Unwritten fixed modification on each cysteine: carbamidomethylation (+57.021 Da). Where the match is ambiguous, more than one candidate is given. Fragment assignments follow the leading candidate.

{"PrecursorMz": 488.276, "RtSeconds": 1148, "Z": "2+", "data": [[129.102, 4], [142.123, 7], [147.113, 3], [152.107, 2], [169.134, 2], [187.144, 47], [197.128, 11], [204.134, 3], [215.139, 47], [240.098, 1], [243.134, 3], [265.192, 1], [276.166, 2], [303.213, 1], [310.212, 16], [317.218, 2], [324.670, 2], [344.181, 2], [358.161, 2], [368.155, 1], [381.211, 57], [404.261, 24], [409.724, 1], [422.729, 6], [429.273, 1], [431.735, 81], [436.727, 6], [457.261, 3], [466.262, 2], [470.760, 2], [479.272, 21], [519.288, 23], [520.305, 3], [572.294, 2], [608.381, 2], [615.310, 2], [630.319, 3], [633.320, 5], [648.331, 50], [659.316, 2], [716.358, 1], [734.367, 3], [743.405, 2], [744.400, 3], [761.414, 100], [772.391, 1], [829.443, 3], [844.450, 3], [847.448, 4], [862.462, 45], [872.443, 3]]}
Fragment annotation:
129.102	y1-H2O
147.113	y1
187.144	a2
197.128	b2-H2O
215.139	b2
243.134	int(LE)
303.213	y2
310.212	b3-H2O
324.670	y5^2
344.181	int(TLE)
358.161	int(LED)
381.211	y6^2
404.261	y3
422.729	y7-H2O^2
429.273	a4
431.735	y7^2
457.261	b4
479.272	precursor-H2O^2
519.288	y4
572.294	b5
630.319	y5-H2O
648.331	y5
743.405	y6-H2O
761.414	y6
829.443	b7
844.450	y7-H2O
862.462	y7
Hits:
1. ITLEDTRK: 0.99
Mods: none; Calculated mass: 974.5397 Da; Explained intensity: 90%; Measured neutral mass: 974.537 Da; Order not shown by the fragments: none

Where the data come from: Sample conditions: run type: standard. Fragmentation | HCD. Origin: chemical peptide synthesis.